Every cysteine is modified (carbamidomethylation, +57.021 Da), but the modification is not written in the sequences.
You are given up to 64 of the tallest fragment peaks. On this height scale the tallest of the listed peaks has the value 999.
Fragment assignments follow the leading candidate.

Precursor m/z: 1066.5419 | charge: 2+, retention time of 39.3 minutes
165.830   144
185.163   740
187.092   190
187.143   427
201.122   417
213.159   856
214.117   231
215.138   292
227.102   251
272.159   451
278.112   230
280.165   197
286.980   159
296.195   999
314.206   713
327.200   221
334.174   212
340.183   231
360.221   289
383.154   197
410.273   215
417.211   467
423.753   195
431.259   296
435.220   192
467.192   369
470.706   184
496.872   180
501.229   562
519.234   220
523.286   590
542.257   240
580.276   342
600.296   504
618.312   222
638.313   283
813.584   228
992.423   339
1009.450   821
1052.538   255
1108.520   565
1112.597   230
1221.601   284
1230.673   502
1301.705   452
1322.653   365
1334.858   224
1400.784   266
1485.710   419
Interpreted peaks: y3 +NVK 360.22, y4 +Y 523.29, y5 +D 638.31, y8 +NQE 1009.45, y9 +V 1108.52, y10 +L 1221.60, y11 +T 1322.65, y12 +Y 1485.71, b2 +IV 213.16, b3 +T 314.21, y8-17 992.42, b3-18 296.20, a2 185.16, internal-TI-28 187.14, internal-VT 201.12, internal-VN 214.12, internal-TI 215.14, internal-TIG 272.16, internal-YN 278.11, internal-LVN 327.20, internal-IGY 334.17, internal-TIGY 435.22
Proposed peptides:
  IVTIGYYTLVNQEDYNVK [confident]
Modifications: none
Monoisotopic mass: 2131.0837 Da
Matched intensity: 57%
Backbone bonds with an ion: 10 of 17
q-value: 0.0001
Measured neutral mass: 2131.069 Da

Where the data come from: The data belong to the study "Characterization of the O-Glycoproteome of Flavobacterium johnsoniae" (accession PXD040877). Sampled organism(s): Flavobacterium johnsoniae UW101. Recorded for this sample: strain: UW101; material: soluble fraction; extract: SDS-PAGE gel bands, trypsin digest. The enzyme used for digestion was trypsin. The measurements were made on Orbitrap Fusion Lumos.